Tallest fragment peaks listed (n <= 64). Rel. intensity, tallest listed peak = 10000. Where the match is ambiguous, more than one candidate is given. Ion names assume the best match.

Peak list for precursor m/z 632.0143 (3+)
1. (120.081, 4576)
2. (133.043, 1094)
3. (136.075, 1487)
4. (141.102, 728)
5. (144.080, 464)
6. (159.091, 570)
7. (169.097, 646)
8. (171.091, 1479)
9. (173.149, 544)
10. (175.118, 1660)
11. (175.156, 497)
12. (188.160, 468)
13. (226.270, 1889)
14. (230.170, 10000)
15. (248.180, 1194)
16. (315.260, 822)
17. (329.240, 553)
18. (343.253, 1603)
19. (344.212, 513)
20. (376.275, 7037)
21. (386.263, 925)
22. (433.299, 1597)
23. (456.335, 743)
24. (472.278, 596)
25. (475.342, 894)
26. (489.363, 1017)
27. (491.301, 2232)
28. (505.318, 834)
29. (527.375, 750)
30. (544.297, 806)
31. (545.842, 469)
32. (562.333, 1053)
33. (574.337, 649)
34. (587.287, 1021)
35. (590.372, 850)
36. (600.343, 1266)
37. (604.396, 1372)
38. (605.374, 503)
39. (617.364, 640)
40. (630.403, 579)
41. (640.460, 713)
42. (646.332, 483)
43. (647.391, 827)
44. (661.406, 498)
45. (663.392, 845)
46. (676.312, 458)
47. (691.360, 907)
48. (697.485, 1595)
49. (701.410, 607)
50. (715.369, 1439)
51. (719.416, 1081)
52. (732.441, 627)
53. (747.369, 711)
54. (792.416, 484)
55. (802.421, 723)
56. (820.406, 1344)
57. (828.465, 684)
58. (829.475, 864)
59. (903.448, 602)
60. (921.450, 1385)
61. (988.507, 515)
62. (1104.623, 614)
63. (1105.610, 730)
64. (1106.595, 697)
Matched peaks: [(376.28, "y1"), (491.30, "y2"), (604.40, "y3"), (732.44, "y4"), (544.30, "b3"), (691.36, "b4"), (820.41, "b5"), (921.45, "b6"), (903.45, "b6-H2O"), (120.08, "immonium F"), (230.17, "intact tag")]
ID: (+229.16)-EQGFETLQQIDK(+229.16)
Probability correct: 0.99
PTMs: a TMT 6/10/11-plex tag on the N-terminus and a TMT 6/10/11-plex tag on K12 | Formula: C78[13C]8H138N18[15N]2O27 | Monoisotopic mass: 1893.0249 Da | Precursor error: -2.0 ppm | Cleavages seen: 8 of 11 | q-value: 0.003 | Protein's organism: Homo sapiens | Measured neutral mass: 1893.021 Da | Stretches of unproven order: E1-G3, L7-Q8

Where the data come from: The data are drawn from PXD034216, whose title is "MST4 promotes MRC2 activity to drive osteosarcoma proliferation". The sample comes from Homo sapiens. Sample conditions: strain: SaOS-2; material: osteosarcoma cells; tmt mix: MST4 overexpression and empty vector control, three replicates each. Digestion was done with trypsin. Setup: Orbitrap Fusion, HCD.